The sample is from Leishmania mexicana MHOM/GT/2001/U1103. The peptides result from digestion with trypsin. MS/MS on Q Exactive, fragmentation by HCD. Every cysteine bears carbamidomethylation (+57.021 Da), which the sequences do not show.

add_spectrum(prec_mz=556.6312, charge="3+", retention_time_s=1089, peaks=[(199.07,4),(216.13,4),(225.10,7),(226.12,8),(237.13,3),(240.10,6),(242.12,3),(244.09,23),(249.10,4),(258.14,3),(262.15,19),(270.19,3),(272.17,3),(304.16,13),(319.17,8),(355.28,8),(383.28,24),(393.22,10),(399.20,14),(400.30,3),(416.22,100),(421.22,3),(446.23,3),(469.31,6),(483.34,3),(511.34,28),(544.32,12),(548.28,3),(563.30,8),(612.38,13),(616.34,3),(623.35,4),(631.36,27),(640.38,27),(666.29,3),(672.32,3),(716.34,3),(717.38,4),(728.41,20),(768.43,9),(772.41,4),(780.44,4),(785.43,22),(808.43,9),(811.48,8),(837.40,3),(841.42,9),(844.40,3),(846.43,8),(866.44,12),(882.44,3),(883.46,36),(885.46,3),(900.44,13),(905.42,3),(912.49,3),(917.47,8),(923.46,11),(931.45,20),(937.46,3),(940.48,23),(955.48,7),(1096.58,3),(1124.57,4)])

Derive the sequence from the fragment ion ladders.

The precursor ion (m/z 556.6312, charge 3+) has a neutral mass of 1666.872 Da.

y series read C-terminus first; origin at water plus a proton (19.018):
y2 262.15: +243.13 = maybe D + K, or R + S; order not shown
y3 319.17: +57.02 = G
y4 416.22: +97.05 = P
y5 544.32: +128.10 = K
y6 631.36: +87.04 = S
y7 728.41: +97.05 = P
y8 785.43: +57.02 = G
y9 900.44: +115.01 = D
Last y -> MH+ (whole peptide): 767.44 = a gap, not read here

Starting from a proton (1.007), the b series reads from the N-terminus:
b2 270.19: +269.18 = maybe L/I + R; order not shown
b3 383.28: +113.09 = L/I
b4 511.34: +128.06 = Q
b5 640.38: +129.04 = E
b6 768.43: +128.05 = Q
b7 883.46: +115.03 = D
b8 940.48: +57.02 = G
b10 1124.57: +184.09 = maybe P + S; order not shown

The steps fix [gap 269.18]LQEQDGPSKPG[gap 243.13], where a mass stands for residues that they leave open. L stands for leucine or isoleucine, which have the same mass.

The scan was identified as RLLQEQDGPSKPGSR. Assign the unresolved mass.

Gap 269.18 -> RL (269.185)
Gap 243.13 -> SR (243.133)
The peptide's calculated mass is 1666.875 Da.

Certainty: 99%
Ions assigned:
  216.13 int SK
  242.12 int GPS
  244.09 int QD
  262.15 y2+
  270.19 b2+
  319.17 y3+
  355.28 a3+
  383.28 b3+
  393.22 y8++
  399.20 y4-NH3+
  416.22 y4+
  483.34 a4+
  511.34 b4+
  544.32 y5+
  612.38 a5+
  623.35 b5-NH3+
  631.36 y6+
  640.38 b5+
  728.41 y7+
  768.43 b6+
  785.43 y8+
  866.44 b7-NH3+
  882.44 y9-H2O+
  883.46 b7+
  900.44 y9+
  912.49 a8+
  923.46 b8-NH3+
  940.48 b8+
  1096.58 a10+
  1124.57 b10+